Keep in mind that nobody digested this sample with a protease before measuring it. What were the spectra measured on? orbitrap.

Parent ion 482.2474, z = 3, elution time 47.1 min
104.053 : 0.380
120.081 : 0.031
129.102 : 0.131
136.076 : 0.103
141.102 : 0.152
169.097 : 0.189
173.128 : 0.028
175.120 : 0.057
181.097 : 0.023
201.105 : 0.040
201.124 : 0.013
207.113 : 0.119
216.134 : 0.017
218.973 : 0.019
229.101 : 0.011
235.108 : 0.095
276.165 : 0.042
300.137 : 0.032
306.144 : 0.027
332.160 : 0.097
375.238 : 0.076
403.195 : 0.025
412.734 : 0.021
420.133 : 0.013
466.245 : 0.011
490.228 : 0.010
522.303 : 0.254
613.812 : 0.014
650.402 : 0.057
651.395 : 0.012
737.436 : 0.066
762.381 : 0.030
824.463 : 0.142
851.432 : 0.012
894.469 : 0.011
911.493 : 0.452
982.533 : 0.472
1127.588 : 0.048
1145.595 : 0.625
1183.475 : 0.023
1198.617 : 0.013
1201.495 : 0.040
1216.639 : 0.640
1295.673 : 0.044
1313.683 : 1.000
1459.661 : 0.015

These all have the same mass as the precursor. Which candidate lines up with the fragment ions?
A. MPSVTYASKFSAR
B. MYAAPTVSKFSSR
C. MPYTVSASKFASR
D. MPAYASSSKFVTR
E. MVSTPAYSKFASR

(D)
Matched b and y ions stand at 4 for A, 3 for B, 4 for C, 15 for D and 3 for E.

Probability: 99%
Peaks accounted for:
104.053: immonium M
120.081: immonium F
136.076: immonium Y
141.102: int. PA-CO
169.097: int. PA
173.128: int. VT-CO
175.120: y1
201.105: a2
201.124: int. VT
207.113: int. AY-CO
216.134: int. SK
229.101: b2
235.108: int. AY
276.165: y2
300.137: b3
306.144: int. AYA
332.160: int. PAY
375.238: y3
403.195: int. PAYA
412.734: y7++
490.228: int. PAYAS
522.303: y4
650.402: y5
737.436: y6
824.463: y7
894.469: y8-NH3
911.493: y8
982.533: y9
1127.588: y10-H2O
1145.595: y10
1198.617: y11-H2O
1216.639: y11
1295.673: y12-H2O
1313.683: y12